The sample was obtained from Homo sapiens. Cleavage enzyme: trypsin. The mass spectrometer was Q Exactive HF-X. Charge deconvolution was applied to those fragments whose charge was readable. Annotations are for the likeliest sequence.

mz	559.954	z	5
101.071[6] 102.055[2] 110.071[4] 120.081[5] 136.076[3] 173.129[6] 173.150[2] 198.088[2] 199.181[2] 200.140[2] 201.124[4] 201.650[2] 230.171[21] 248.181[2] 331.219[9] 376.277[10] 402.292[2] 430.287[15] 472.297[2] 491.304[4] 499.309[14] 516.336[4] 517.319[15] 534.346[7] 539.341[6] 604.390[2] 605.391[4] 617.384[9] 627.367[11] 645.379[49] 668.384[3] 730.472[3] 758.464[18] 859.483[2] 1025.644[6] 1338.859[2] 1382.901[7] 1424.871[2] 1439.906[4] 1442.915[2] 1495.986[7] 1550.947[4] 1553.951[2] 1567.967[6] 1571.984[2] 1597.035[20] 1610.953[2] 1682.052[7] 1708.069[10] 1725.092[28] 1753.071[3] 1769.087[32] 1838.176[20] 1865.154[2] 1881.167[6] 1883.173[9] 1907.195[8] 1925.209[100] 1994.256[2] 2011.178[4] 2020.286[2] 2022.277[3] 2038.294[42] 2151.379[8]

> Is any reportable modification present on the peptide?
Affirmative: a TMT 6/10/11-plex tag on the N-terminus, a TMT 6/10/11-plex tag on K12, a TMT 6/10/11-plex tag on K13 and a TMT 6/10/11-plex tag on K16.

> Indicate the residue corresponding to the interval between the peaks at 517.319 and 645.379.
A difference of 128.060 is observed; it matches glutamine (Q), residue mass 128.059.

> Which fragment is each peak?
376.277 -> y1 +K(tmt) | 539.341 -> y2 +Y | 668.384 -> y3 +E | 1025.644 -> y4 +K(tmt) | 1382.901 -> y5 +K(tmt) | 1495.986 -> y6 +L | 1597.035 -> y7 +T | 1725.092 -> y8 +Q | 1838.176 -> y9 +L | 1925.209 -> y10 +S | 2038.294 -> y11 +I | 2151.379 -> y12 +I | 331.219 -> b1 +(tmt)-T | 430.287 -> b2 +V | 517.319 -> b3 +S | 645.379 -> b4 +Q | 758.464 -> b5 +I | 1708.069 -> y8-17 | 1907.195 -> y10-18 | 2020.286 -> y11-18 | 499.309 -> b3-18 | 627.367 -> b4-18 | 402.292 -> a2 | 617.384 -> a4 | 730.472 -> a5 | 173.129 -> IS-28 internal | 201.124 -> IS internal | 101.071 -> Q immonium | 102.055 -> E immonium | 136.076 -> Y immonium | 230.171 -> intact tag

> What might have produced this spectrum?
(tmt)-TVSQIISLQTLK(tmt)K(tmt)EYK(tmt) [secure]

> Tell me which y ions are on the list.
y1, y2, y3, y4, y5, y6, y7, y8, y9, y10, y11 and y12.

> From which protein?
Ribosomal L1 domain-containing protein 1 (RSL1D1, O76021), residues 125 to 140.